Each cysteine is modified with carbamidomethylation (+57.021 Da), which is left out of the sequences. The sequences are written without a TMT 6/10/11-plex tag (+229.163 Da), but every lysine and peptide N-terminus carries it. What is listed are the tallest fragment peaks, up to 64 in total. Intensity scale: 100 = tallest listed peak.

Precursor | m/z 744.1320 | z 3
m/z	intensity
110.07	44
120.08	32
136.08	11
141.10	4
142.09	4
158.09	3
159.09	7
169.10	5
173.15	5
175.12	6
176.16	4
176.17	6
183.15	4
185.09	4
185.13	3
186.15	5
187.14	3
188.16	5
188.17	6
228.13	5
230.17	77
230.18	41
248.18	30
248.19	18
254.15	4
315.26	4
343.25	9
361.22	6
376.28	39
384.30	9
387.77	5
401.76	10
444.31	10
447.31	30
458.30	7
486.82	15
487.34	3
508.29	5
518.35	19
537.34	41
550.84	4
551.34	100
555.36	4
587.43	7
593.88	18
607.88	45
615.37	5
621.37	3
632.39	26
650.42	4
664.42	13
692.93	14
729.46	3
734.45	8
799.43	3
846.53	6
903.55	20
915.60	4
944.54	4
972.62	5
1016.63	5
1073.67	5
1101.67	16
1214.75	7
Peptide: KQSLGELIGTLNAAK
Reliability: near certain
Other candidates: none
Mods: only the fixed ones; Chemical formula: C91[13C]12H179N22[15N]3O28; Theoretical neutral mass: 2229.3665 Da; Mass error: +3.4 ppm; Share of listed intensity explained: 56%; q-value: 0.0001; Source protein: Triosephosphate isomerase (TPI1, P60174)
Fragment assignments: 228.13 (int LN); 230.17 (intact tag); 376.28 (y1); 401.76 (b3^2); 447.31 (y2); 458.30 (b4^2); 486.82 (b5^2); 518.35 (y3); 551.34 (b6^2); 587.43 (b1); 607.88 (b7^2); 615.37 (y4-NH3); 621.37 (y10-NH3^2); 632.39 (y4); 664.42 (b8^2); 692.93 (b9^2); 734.45 (b10-H2O^2); 846.53 (y6); 903.55 (y7); 915.60 (b4); 972.62 (b5); 1016.63 (y8); 1073.67 (a6); 1101.67 (b6); 1214.75 (b7)

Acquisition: The material is from Homo sapiens. Conditions of this sample: run type: fraction series; material: cells; fraction: 8. The digest was prepared with trypsin. Acquisition: HCD on Q Exactive HF.